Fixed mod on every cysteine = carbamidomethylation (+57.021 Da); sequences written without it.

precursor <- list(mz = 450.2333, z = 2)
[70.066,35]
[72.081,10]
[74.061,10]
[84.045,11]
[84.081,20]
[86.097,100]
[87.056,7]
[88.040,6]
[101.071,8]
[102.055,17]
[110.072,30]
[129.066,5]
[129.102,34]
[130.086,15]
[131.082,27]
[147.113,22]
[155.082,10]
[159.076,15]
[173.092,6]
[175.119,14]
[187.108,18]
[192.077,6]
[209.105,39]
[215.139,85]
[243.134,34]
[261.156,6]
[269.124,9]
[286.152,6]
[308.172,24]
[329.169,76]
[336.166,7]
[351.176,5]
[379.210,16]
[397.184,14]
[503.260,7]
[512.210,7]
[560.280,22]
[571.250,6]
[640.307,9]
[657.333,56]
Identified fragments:
86.097: L/I immonium
215.139: a2
329.169: y6++
657.333: y6
70.066: P immonium
129.102: y1-H2O
243.134: b2
147.113: y1
560.280: y5
84.081: K-NH3 immonium
102.055: E immonium
130.086: y1-NH3
397.184: internal-PGNQ
84.045: E-H2O immonium
155.082: internal-PG
640.307: y6-NH3
269.124: internal-PGN
101.071: Q immonium
87.056: N immonium
503.260: y4
261.156: y2
Best hit: IEPGNQNK, confident, 99%
Modifications: none
Matched intensity: 70%
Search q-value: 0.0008
Protein match: Phosphatidic acid phosphatase type 2/haloperoxidase domain-containing protein (plpp-1.3, Q19403)
Location: 294-301
Neutral mass: 898.452 Da

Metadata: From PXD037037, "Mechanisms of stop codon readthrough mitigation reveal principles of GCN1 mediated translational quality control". Species in the dataset: Caenorhabditis elegans and Homo sapiens. Digestion: trypsin. Instrument and fragmentation method: Q Exactive HF, HCD.